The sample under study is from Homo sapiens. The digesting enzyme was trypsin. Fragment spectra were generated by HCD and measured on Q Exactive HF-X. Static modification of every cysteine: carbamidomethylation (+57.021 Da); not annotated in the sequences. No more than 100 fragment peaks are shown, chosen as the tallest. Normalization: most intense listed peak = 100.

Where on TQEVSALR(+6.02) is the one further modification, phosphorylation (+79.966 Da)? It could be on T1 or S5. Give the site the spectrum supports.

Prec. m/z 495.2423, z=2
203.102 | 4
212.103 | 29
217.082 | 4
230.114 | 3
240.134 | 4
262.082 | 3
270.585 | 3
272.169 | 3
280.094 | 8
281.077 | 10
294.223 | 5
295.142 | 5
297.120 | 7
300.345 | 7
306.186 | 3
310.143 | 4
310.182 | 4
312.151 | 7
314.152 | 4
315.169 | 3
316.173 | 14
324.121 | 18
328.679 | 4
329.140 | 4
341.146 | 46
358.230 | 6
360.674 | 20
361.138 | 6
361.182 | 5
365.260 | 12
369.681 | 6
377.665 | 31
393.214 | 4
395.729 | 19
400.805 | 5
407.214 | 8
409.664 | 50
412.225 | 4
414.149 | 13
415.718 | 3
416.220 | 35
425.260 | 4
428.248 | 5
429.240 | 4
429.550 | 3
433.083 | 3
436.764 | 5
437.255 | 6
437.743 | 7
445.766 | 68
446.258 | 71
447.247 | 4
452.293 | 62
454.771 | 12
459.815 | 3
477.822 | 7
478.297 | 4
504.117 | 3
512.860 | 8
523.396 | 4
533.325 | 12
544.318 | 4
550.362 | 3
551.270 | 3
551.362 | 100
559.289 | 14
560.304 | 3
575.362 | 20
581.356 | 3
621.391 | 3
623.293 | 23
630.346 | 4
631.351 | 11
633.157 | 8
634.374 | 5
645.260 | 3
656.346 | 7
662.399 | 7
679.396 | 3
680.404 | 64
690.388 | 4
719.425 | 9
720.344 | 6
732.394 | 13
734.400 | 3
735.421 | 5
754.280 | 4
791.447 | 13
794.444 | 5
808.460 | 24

The site is T1, that is, T(+79.97)QEVSALR(+6.02). The evidence from y(4)+ at 452.293, y(5)+ at 551.362 and y(6)+ at 680.404 fits T1 and not S5.

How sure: confident, 99%
Peak labels:
* 212.10 = b(2)-H3PO4+
* 294.22 = y(2)+
* 341.15 = b(3)-H3PO4+
* 365.26 = y(3)+
* 395.73 = y(7)-H2O++
* 446.26 = parent-H3PO4++
* 452.29 = y(4)+
* 551.36 = y(5)+
* 662.40 = y(6)-H2O+
* 680.40 = y(6)+
* 808.46 = y(7)+